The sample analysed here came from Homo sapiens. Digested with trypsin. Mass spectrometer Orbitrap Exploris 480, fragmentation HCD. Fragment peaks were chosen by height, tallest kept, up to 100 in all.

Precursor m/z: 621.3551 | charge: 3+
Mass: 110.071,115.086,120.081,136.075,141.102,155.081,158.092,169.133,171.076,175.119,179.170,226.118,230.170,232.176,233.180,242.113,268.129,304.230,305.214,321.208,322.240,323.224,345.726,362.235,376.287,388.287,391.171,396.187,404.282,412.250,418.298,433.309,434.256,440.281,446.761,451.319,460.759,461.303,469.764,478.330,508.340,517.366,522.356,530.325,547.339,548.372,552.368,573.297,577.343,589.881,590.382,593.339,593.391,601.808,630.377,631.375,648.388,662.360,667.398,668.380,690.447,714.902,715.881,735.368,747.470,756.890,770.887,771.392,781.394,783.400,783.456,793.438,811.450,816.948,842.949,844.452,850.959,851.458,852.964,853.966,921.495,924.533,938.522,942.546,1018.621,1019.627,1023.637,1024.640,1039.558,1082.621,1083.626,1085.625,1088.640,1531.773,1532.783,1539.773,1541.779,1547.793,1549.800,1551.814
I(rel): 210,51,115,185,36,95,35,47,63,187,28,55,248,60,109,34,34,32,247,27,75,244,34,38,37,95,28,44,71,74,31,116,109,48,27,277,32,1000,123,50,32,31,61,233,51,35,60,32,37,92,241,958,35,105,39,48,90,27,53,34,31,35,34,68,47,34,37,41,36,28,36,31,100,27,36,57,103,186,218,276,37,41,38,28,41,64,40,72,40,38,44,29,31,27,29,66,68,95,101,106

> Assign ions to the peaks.
451.319,y_1
552.368,y_2
667.398,y_3
412.250,y_4++
938.522,y_5
469.764,y_5++
714.902,y_9++
434.256,b_1
547.339,b_2
648.388,b_3
811.450,b_4
924.533,b_5
1039.558,b_6
433.309,y_1-H2O
921.495,y_5-NH3
460.759,y_5-H2O++
630.377,b_3-H2O
793.438,b_4-H2O
783.456,a_4
136.075,imm(Y)
305.214,intact tag

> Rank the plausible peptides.
(tmtpro)-EITYIN(deam)RDTK(tmtpro)
Probability: 99%